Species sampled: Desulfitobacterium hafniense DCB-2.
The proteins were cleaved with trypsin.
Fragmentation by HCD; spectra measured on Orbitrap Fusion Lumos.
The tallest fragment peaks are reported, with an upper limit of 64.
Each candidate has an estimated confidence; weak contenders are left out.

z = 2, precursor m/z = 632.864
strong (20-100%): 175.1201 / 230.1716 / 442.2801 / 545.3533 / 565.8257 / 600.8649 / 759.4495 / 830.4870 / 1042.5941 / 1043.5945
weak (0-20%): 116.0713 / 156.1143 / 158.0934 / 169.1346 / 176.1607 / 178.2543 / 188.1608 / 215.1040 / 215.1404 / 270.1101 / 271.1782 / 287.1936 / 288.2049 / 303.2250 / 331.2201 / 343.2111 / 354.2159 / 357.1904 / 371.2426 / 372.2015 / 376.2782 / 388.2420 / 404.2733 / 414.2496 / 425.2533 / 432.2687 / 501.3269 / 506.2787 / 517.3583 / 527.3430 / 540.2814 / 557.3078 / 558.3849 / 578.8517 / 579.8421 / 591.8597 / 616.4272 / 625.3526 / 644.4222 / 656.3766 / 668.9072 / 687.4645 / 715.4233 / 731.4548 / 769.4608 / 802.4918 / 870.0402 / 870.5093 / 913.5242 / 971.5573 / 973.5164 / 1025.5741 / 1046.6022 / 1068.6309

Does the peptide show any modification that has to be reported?
Yes. Modification list: a TMT 6/10/11-plex tag on the N-terminus and oxidation on M7.

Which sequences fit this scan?
1. (tmt)-TTLVDAM(ox)LR - 0.99

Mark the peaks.
175.1201 y1; 288.2049 y2; 506.2787 y4; 331.2201 b1; 432.2687 b2; 545.3533 b3; 644.4222 b4; 759.4495 b5; 830.4870 b6; 158.0934 y1-NH3; 271.1782 y2-NH3; 371.2426 y3-CH4SO; 442.2801 y4-CH4SO; 557.3078 y5-CH4SO; 656.3766 y6-CH4SO; 769.4608 y7-CH4SO; 870.5093 y8-CH4SO; 527.3430 b3-H2O; 913.5242 b7-CH4SO; 303.2250 a1; 404.2733 a2; 517.3583 a3; 616.4272 a4; 731.4548 a5; 802.4918 a6; 600.8649 p-CH4SO 2+; 230.1716 whole tag

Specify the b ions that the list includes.
b1, b2, b3, b4, b5 and b6.